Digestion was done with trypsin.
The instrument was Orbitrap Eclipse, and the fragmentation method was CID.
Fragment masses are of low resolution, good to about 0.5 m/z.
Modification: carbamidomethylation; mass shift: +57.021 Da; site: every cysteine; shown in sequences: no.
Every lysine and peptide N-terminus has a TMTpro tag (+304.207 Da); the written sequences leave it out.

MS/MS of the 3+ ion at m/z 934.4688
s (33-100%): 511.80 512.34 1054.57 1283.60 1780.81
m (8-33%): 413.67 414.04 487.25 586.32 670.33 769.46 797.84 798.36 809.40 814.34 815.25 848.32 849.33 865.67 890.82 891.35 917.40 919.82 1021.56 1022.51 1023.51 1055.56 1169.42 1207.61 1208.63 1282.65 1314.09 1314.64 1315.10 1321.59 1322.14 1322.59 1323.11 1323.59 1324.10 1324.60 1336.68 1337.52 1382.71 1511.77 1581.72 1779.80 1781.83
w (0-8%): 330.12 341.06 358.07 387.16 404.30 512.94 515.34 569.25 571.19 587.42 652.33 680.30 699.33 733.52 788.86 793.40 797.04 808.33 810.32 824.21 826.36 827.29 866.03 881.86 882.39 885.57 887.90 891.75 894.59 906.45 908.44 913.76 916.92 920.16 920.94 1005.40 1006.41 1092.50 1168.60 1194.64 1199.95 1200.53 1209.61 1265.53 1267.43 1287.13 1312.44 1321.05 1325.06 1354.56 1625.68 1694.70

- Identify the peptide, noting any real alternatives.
  VFEILDADEQEADPVPGERPDR (high, 99%)

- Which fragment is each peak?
  y9^2 at 511.80; y16 at 1780.81; b13 at 1779.80; y18^3 at 670.33; y16 iso1 at 1781.83; b21^2 at 1314.64; y9 at 1022.51; y14^2 at 798.36; b6 at 1021.56; y9 iso1 at 1023.51; y7-NH3 at 809.40; y16^2 at 891.35; b8 at 1207.61; y12 at 1337.52; b9 at 1336.68; y7^2 at 413.67; a3 at 652.33; y10^2 at 569.25; y8-NH3 at 908.44; y3 at 387.16; y7-NH3 iso1 at 810.32; b7 at 1092.50; y7-H2O at 808.33; b4 at 793.40; b5 at 906.45; y13^2 at 733.52; b3 at 680.30; b1 at 404.30; y7 at 826.36

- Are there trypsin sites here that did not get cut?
  No.

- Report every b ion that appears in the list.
  b1, b3, b4, b5, b6, b7, b8, b9, b13 and b21.